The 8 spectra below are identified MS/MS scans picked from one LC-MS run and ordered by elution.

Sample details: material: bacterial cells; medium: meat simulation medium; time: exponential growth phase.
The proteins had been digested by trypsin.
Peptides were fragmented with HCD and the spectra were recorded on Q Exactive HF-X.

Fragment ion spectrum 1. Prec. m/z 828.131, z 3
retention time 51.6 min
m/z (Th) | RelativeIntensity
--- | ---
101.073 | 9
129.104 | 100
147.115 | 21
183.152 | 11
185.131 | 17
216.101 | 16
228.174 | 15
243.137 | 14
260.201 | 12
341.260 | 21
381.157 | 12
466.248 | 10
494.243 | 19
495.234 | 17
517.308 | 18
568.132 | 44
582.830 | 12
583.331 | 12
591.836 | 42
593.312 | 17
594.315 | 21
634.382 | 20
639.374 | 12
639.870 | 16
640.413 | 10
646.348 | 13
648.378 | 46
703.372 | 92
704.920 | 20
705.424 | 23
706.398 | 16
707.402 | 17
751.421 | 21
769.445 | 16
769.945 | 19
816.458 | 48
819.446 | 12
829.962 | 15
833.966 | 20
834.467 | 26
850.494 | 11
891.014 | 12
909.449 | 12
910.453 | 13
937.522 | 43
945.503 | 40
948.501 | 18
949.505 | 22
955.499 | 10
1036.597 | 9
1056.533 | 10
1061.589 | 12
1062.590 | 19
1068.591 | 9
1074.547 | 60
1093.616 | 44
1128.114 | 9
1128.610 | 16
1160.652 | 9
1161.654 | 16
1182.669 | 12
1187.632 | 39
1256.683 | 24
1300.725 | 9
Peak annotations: 101.07 -> Q immonium | 129.10 -> y1-H2O | 147.12 -> y1 | 216.10 -> ASG internal | 228.17 -> b2 | 243.14 -> EI internal | 260.20 -> y2 | 341.26 -> b3 | 517.31 -> y4 | 582.83 -> b12-H2O^2 | 583.33 -> b12-H2O^2 iso1 | 591.84 -> b12^2 | 594.32 -> y10^2 | 639.37 -> b13-H2O^2 | 639.87 -> b13-NH3^2 | 646.35 -> y5 | 648.38 -> b13^2 | 703.37 -> y6 | 704.92 -> b14^2 | 705.42 -> b14^2 iso1 | 769.45 -> b15^2 | 769.95 -> b15^2 iso1 | 816.46 -> y7 | 833.97 -> b16^2 | 834.47 -> b16^2 iso1 | 945.50 -> y8 | 1036.60 -> b11-NH3 | 1056.53 -> y9-H2O | 1074.55 -> y9 | 1128.11 -> y21^2 | 1128.61 -> y21^2 iso1 | 1182.67 -> b12 | 1187.63 -> y10 | 1300.73 -> y11
Potential peptides:
1. KVIGNKPASGTEILEELGEEQLK	99%
Probably co-isolated: IASQYGVSVSYLVNR (2+, m/z 828.45): 185.13 -> b2 | 751.42 -> y6 | 850.49 -> y7 | 937.52 -> y8 | 1093.62 -> y10 | 1256.68 -> y11

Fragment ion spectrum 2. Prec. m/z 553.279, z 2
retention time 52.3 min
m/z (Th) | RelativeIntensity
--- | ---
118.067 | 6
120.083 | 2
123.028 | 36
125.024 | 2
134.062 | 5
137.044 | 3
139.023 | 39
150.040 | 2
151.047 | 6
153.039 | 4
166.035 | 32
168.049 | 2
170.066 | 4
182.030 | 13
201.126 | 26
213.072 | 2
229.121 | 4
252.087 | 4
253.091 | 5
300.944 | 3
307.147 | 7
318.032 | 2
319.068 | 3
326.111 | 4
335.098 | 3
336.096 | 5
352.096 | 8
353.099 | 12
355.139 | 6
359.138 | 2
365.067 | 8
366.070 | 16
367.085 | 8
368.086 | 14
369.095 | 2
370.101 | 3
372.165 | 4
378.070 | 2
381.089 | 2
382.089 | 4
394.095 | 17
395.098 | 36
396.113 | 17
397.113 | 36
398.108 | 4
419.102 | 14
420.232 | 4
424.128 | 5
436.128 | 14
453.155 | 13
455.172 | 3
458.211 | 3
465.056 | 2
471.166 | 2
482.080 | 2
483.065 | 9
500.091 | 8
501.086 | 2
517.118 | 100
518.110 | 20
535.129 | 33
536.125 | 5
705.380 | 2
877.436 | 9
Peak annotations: 201.13 -> a2 | 229.12 -> b2 | 307.15 -> y2 | 420.23 -> y3 | 705.38 -> y5 | 877.44 -> y7
Potential peptides:
1. DIGDWVIC[Carbamidomethyl]K	90%

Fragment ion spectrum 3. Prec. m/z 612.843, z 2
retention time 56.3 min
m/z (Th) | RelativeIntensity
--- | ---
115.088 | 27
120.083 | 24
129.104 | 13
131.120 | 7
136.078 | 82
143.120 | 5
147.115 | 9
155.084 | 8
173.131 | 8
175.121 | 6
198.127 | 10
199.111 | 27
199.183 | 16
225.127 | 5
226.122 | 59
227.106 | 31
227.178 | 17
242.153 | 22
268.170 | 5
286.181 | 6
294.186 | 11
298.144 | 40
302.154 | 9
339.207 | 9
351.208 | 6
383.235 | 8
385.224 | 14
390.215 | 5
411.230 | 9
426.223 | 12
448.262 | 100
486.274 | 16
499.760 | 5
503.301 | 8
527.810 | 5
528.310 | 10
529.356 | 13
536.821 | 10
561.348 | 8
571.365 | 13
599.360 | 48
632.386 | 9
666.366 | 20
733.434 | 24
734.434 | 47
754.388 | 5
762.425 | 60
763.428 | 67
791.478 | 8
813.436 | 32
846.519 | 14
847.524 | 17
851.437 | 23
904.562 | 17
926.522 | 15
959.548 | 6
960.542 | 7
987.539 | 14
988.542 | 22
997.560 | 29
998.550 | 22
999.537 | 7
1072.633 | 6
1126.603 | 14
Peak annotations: 120.08 -> F immonium | 136.08 -> Y immonium | 175.12 -> y1 | 199.18 -> a2 | 227.18 -> b2 | 426.22 -> y7^2 | 499.76 -> y8^2 | 754.39 -> y6 | 851.44 -> y7
Potential peptides:
1. ILFPTLDSYR	90%
Probably co-isolated: RLDTIYPQITAIPGFK (3+, m/z 611.69): 147.12 -> y1 | 294.19 -> y2 | 351.21 -> y3 | 385.22 -> b3 | 448.26 -> y4 | 486.27 -> b4 | 561.35 -> y5 | 599.36 -> b5 | 632.39 -> y6 | 733.43 -> y7 | 762.43 -> b6 | 846.52 -> y8 | 987.54 -> b8

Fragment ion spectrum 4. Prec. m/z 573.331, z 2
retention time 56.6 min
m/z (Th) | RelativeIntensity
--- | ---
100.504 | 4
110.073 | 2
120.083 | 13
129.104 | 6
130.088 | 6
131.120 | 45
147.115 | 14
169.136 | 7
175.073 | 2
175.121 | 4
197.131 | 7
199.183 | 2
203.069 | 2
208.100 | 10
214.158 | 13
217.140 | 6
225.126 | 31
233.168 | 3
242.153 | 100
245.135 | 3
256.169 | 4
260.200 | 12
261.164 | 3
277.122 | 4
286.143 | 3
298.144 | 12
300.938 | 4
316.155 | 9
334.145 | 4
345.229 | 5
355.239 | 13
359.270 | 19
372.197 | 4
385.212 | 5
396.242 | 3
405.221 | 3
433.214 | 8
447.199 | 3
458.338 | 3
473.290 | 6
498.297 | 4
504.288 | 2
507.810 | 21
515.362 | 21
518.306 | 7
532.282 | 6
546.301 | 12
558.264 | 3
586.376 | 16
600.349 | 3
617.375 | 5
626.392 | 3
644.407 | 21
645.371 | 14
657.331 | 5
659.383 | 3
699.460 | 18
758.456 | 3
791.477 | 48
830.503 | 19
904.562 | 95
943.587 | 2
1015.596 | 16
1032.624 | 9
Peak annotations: 175.07 -> a2 | 175.12 -> y1 | 203.07 -> b2 | 298.14 -> b3-H2O | 316.16 -> b3 | 345.23 -> y3 | 447.20 -> b4 | 473.29 -> y4 | 586.38 -> y5 | 699.46 -> y6 | 830.50 -> y7 | 943.59 -> y8
Potential peptides:
1. DSIMILQGLR	90%

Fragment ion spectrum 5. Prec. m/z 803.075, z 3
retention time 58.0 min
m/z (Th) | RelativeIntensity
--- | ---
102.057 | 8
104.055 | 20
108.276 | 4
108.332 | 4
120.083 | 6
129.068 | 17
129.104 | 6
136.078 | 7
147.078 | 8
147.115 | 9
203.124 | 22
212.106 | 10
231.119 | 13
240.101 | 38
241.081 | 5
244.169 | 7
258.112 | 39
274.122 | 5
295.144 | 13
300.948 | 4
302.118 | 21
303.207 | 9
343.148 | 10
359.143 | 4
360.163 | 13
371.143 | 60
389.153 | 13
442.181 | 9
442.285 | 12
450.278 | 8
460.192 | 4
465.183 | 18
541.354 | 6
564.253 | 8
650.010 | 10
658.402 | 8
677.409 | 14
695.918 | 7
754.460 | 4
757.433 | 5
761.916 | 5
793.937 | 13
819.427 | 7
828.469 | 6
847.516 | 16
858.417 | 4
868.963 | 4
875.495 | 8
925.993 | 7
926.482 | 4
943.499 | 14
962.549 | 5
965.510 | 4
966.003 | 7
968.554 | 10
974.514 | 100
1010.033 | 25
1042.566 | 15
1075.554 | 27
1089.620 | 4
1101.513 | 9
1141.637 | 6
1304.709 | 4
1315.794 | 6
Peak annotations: 102.06 -> a1 | 104.06 -> M immonium | 120.08 -> F immonium | 129.10 -> y1-H2O | 147.12 -> y1 | 212.11 -> PN internal | 240.10 -> b2-H2O | 258.11 -> b2 | 303.21 -> y3 | 371.14 -> b3-H2O | 389.15 -> b3 | 442.18 -> b4-H2O | 450.28 -> y4 | 460.19 -> b4 | 677.41 -> y7 | 761.92 -> y14^2 | 819.43 -> y15^2 | 847.52 -> y9 | 868.96 -> y16^2 | 925.99 -> y17^2 | 962.55 -> y10 | 965.51 -> y18-H2O^2 | 966.00 -> y18-NH3^2 | 974.51 -> y18^2 | 1010.03 -> y19^2 | 1075.55 -> y20^2
Potential peptides:
1. EQMAPNVDRFEQDGLGGLFGVK	99%

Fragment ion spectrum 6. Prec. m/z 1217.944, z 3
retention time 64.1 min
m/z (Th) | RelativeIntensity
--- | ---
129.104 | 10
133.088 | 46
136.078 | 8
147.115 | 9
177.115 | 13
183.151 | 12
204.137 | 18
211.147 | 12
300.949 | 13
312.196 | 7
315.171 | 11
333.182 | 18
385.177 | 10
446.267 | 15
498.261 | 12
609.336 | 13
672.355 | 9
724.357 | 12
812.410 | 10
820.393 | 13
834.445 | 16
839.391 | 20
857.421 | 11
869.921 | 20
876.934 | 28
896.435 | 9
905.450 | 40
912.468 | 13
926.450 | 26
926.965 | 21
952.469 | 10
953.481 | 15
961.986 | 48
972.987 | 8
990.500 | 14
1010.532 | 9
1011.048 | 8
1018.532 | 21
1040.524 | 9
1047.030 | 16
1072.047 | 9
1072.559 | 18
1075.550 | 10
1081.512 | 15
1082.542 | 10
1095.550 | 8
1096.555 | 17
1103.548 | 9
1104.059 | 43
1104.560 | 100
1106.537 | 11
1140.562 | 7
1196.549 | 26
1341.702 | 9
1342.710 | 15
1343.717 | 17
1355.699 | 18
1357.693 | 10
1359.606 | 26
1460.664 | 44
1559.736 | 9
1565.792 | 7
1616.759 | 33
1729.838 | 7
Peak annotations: 129.10 -> y1-H2O | 136.08 -> Y immonium | 147.12 -> y1 | 183.15 -> a2 | 204.14 -> y2 | 211.15 -> b2 | 312.20 -> b3 | 315.17 -> y3-H2O | 333.18 -> y3 | 385.18 -> PTAD internal | 446.27 -> y4 | 498.26 -> b5 | 609.34 -> y5 | 724.36 -> y6 | 812.41 -> b15^2 | 839.39 -> y7 | 876.93 -> b16^2 | 926.45 -> b17^2 | 952.47 -> y8 | 953.48 -> b18-NH3^2 | 961.99 -> b18^2 | 1018.53 -> b19^2 | 1047.03 -> b20^2 | 1081.51 -> y9 | 1096.56 -> b21^2 | 1140.56 -> b10 | 1196.55 -> y10 | 1359.61 -> y11 | 1460.66 -> y12 | 1559.74 -> y13 | 1616.76 -> y14 | 1729.84 -> y15
Potential peptides:
1. IPTADLEEDRPALSDEVALGVTYDEIDDYLEGK	99%

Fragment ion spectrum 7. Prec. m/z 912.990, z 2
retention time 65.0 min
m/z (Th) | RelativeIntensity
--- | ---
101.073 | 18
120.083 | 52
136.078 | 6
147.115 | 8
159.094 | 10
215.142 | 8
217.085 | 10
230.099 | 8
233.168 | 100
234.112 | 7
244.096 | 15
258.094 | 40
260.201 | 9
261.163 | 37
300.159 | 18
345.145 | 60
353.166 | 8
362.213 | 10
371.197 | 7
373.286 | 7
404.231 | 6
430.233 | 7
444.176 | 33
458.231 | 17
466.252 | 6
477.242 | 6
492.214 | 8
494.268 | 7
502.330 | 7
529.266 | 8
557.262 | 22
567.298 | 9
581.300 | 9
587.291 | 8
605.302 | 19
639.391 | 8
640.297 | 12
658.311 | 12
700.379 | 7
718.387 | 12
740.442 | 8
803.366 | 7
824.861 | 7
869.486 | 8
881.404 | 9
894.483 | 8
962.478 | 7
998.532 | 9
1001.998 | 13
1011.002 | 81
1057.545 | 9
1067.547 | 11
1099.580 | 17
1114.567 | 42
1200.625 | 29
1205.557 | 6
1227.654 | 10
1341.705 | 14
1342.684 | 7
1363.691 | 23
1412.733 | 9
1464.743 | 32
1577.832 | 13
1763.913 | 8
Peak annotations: 136.08 -> Y immonium | 300.16 -> b3 | 404.23 -> y4 | 567.30 -> y5 | 581.30 -> b6-NH3 | 894.48 -> y8 | 1057.55 -> y9 | 1114.57 -> y10 | 1227.65 -> y11 | 1341.71 -> y12 | 1412.73 -> y13
Potential peptides:
1. LGELANLGYDVLYAASR	90%
Probably co-isolated: FITDQIPC[Carbamidomethyl]WLTYTTEETHEIIK (3+, m/z 913.46): 147.12 -> y1 | 260.20 -> y2 | 261.16 -> b2 | 362.21 -> b3 | 373.29 -> y3 | 477.24 -> b4 | 502.33 -> y4 | 605.30 -> b5 | 639.39 -> y5 | 718.39 -> b6 | 740.44 -> y6 | 869.49 -> y7 | 998.53 -> y8 | 1099.58 -> y9 | 1200.63 -> y10 | 1363.69 -> y11 | 1464.74 -> y12 | 1577.83 -> y13 | 1763.91 -> y14

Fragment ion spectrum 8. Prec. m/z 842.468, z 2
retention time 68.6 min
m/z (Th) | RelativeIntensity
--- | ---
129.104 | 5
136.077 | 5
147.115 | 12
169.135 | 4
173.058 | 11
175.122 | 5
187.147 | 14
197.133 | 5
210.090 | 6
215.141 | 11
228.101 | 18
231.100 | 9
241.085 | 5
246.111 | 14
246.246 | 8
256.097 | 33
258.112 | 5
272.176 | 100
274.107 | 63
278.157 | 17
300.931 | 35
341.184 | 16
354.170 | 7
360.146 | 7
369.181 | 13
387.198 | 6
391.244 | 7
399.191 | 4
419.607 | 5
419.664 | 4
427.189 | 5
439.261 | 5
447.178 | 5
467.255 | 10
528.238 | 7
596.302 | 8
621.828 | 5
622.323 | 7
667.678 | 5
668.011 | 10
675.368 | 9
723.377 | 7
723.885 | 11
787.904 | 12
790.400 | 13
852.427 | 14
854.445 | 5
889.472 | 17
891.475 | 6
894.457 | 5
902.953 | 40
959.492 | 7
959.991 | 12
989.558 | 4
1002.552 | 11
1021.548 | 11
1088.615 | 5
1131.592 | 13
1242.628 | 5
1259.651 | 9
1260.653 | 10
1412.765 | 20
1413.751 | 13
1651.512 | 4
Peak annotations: 175.12 -> y1 | 241.09 -> b2 | 272.18 -> y2 | 341.18 -> KDP internal | 354.17 -> b3 | 387.20 -> y3 | 439.26 -> a4 | 467.26 -> b4 | 596.30 -> b5 | 989.56 -> y8 | 1088.62 -> y9 | 1412.77 -> b12
Potential peptides:
1. [Gln->pyro-Glu]-QELIEVVDFLKDPR	99%